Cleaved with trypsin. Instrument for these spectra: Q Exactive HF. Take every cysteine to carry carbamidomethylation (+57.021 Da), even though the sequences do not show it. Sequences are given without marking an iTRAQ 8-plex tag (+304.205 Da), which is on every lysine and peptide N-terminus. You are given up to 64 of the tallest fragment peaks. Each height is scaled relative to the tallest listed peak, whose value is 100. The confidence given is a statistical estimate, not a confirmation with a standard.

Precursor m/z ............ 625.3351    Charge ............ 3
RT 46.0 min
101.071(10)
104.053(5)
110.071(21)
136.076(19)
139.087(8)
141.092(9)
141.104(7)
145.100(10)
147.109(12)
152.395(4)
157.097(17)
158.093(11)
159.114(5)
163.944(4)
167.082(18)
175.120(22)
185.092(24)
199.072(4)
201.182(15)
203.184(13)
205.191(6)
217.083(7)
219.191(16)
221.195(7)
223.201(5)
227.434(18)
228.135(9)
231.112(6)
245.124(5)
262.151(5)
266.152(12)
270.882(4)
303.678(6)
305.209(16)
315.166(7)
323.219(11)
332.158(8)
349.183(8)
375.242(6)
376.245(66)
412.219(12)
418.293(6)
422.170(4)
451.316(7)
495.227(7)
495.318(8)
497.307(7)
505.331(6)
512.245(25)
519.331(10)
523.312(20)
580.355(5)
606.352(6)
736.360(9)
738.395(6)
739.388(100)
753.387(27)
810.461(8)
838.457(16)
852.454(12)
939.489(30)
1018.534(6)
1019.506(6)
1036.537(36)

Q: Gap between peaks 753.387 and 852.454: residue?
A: It works out to 99.067, which fits valine (V) (residue mass 99.068).

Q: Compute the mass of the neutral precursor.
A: That works out to 1872.983 Da: (m/z − 1.00728) × 3.

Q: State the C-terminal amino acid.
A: Arginine, R.

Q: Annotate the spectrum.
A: 101.071 -> imm Q; 136.076 -> imm Y; 157.097 -> int. PS-CO; 158.093 -> y1-NH3; 167.082 -> int. PS-H2O; 175.120 -> y1; 185.092 -> int. PS; 199.072 -> int. TD-H2O; 217.083 -> int. TD; 228.135 -> int. VQ; 245.124 -> y2-NH3; 262.151 -> y2; 315.166 -> int. SVQ; 332.158 -> y3-NH3; 349.183 -> y3; 376.245 -> b1; 412.219 -> int. PSVQ; 495.227 -> y4-NH3; 495.318 -> a2; 512.245 -> y4; 523.312 -> b2; 606.352 -> b3-H2O; 736.360 -> y6-NH3; 739.388 -> b4; 753.387 -> y6; 810.461 -> a5; 838.457 -> b5; 852.454 -> y7; 939.489 -> y8; 1018.534 -> y9-H2O; 1019.506 -> y9-NH3; 1036.537 -> y9

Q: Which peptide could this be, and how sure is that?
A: AFTDVPSVQIYSSR
Probability correct: 99%

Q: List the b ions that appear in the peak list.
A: b1, b2, b4 and b5.

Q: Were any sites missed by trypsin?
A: Count: 0.

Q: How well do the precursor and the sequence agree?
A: theoretical_mz=625.3369; error=-2.9 ppm.